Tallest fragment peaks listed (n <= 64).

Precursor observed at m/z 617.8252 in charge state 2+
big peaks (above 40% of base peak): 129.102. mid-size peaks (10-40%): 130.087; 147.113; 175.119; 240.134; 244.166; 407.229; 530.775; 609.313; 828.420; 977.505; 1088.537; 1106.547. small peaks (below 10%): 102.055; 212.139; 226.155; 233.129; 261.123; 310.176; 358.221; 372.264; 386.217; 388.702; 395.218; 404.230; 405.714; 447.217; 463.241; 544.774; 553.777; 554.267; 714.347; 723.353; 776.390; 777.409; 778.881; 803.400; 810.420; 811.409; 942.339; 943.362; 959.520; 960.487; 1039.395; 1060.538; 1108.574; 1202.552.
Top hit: KEGERVEPYK (near certain, 98%)
Mods: none | Mass error: +0.4 ppm | Intensity explained: 72% | Bond coverage: 5 of 9 | Source protein: ATP-dependent RNA helicase A (Dhx9, O70133) | Location: 268-277 | Taxon: Mus musculus | Order taken from the database: G3-E7
Matched peaks: imm E = 102.055, y1-H2O = 129.102, y1-NH3 = 130.087, y1 = 147.113, PY-CO internal = 233.129, b2-H2O = 240.134, PY internal = 261.123, y2 = 310.176, b7-H2O^2+ = 405.714, y3 = 407.229, b8^2+ = 463.241, b9^2+ = 544.774, y9^2+ = 553.777, prec-NH3^2+ = 609.313, b7 = 828.420, y8-NH3 = 960.487, y8 = 977.505, a9 = 1060.538, b9 = 1088.537, y9 = 1106.547

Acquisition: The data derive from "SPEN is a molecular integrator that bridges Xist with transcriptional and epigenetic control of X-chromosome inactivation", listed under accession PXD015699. The sample derives from Mus musculus. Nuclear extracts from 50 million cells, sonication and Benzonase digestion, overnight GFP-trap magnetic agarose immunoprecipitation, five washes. Experimental condition: material: nuclear extract; extract: GFP-trap immunoprecipitate. Protein cleavage by trypsin. Spectra were acquired by HCD fragmentation; the instrument was Q Exactive HF-X.